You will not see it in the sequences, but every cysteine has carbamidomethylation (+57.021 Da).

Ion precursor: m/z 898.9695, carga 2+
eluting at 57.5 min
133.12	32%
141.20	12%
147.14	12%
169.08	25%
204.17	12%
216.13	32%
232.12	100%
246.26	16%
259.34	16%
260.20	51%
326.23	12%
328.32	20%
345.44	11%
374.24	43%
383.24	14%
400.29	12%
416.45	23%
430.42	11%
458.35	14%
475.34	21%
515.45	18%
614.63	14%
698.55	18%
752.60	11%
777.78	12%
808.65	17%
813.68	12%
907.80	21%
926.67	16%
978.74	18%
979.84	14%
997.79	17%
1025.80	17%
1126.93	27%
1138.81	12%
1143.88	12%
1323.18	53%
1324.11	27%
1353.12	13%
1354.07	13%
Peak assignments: 133.12 = a1; 147.14 = y1; 232.12 = a2; 246.26 = y2; 260.20 = b2; 328.32 = y3-NH3; 345.44 = y3; 374.24 = b3; 416.45 = y4; 458.35 = b4-NH3; 475.34 = b4; 515.45 = y5; 614.63 = y6; 777.78 = y7; 997.79 = y9; 1126.93 = y10; 1323.18 = y12; 1324.11 = y12 M+1
Proposed peptides:
- CVNTPVEGYYVVAVVK (confidence 99%)
Mods: only the fixed ones
Elemental formula: C82H129N19O24S
Share of listed intensity explained: 60%
Stretches of unproven order: C1-V2, P5-V6, G8-Y9

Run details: Derived from Sus scrofa domesticus. The sample: strain: Yorkshire; material: seminal plasma extracellular vesicles; extract: ultracentrifugation-isolated vesicles, urea lysis, FASP trypsin digest. Digestion of the proteins employed trypsin. Spectra were recorded on Orbitrap Fusion using HCD fragmentation. Expect fragment mass errors of up to 0.5 m/z.